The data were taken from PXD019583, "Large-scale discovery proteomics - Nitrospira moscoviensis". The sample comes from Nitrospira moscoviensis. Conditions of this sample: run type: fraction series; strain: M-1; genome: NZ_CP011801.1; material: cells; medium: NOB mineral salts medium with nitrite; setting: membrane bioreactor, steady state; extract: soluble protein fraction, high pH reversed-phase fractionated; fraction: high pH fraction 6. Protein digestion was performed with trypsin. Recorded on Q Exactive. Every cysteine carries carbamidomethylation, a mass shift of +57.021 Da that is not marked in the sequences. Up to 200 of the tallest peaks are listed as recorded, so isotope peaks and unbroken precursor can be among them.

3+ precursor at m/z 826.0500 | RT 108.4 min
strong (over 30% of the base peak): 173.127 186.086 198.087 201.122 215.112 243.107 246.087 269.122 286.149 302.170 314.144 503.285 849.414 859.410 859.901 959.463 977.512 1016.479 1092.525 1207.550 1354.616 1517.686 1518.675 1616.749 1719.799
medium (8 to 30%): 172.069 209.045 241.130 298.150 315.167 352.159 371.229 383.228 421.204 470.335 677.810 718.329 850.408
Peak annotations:
172.069,int GGG
173.127,int SL-CO
186.086,b3
201.122,int SL
215.112,a4
243.107,b4
246.087,int MN
286.149,a5
302.170,int SLT
314.144,b5
315.167,int NSL
371.229,y3-NH3
503.285,y4
677.810,y11 2+
849.414,y7
859.410,y14 2+
959.463,b11
977.512,y8
1016.479,y17 2+
1092.525,y9
1207.550,y10
1354.616,y11
1517.686,y12
1616.749,y13
Rank 1: AGGGAMNSLTVYFDDKTNMDQLK (0.99)
Monoisotopic mass: 2475.1410 Da
Mass error: -5.2 ppm
Intensity explained: 73%
Cleavages seen: 13 of 22
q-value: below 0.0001
Protein match: Uncharacterized protein (NITMOv2_1768, A0A0K2GB67)
Position in protein: 97-119